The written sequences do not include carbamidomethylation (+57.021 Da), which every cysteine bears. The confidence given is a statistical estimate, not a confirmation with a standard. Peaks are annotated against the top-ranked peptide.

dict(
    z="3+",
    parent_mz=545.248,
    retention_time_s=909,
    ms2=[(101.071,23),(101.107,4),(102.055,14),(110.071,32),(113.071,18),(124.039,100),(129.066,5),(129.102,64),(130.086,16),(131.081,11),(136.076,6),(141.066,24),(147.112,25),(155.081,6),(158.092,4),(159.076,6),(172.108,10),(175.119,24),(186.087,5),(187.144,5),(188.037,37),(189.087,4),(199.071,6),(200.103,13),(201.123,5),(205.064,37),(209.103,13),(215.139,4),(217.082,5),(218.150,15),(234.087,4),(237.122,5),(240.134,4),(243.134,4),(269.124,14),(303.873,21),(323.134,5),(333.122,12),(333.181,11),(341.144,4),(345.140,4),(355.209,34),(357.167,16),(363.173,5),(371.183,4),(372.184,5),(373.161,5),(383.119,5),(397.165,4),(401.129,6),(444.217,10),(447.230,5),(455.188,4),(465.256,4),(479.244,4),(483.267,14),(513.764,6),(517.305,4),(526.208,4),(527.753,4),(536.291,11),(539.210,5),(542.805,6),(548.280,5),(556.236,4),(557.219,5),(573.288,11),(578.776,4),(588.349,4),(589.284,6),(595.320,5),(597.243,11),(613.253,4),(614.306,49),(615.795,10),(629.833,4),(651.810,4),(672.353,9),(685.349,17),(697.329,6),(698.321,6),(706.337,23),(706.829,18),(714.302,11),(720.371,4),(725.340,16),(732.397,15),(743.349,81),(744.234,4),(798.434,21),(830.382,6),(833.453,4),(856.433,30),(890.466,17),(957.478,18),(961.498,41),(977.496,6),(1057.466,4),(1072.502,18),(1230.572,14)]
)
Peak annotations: {"y6": 743.349, "y1-H2O": 129.102, "y5": 614.306, "b2": 205.064, "y3": 355.209, "imm. H": 110.071, "y7": 856.433, "y1": 147.112, "b2-CH4SO": 141.066, "y13-H2O++": 706.337, "imm. Q": 101.071, "y8": 957.478, "y9": 1072.502, "y13-NH3++": 706.829, "y1-NH3": 130.086, "y6-H2O": 725.340, "y2": 218.150, "imm. E": 102.055, "b3-CH4SO": 269.124, "y11": 1230.572, "y4": 483.267, "b3": 333.122, "b8-CH4SO": 714.302, "y11++": 615.795, "y6-H2O++": 363.173, "y2-NH3": 201.123, "int. EMQH": 526.208, "b7-CH4SO": 613.253, "y4-H2O": 465.256, "int. AGTD": 345.140, "y8++": 479.244, "int. MQH": 397.165, "y9-H2O++": 527.753, "imm. K": 101.107}
Peptide candidates:
#1 GM[Oxidation]QAGTDTLEMQHAK, probability 99%
Calculated monoisotopic mass: 1632.7236 Da
Matched intensity: 50%
Source protein: Nebulette (NEBL, O76041)
Protein positions: 461-475
Measured neutral mass: 1632.722 Da

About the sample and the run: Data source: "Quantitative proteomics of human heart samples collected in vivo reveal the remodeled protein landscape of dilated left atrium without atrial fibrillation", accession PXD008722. Taxonomy: Homo sapiens. Deep label-free proteomics of cardiac biopsies taken during mitral valve surgery from patients with mitral valve regurgitation and dilated left atrium but no atrial fibrillation, comparing right atrium, left atrium and left ventricle. These runs cover only right atrial biopsies from three individuals, each pre-fractionated into 12 high-pH fractions. Recorded for this sample: material: right atrium biopsy; clinical group: mitral valve regurgitation; fraction: 8. The sample was digested using trypsin. Spectra were recorded on Q Exactive using HCD fragmentation.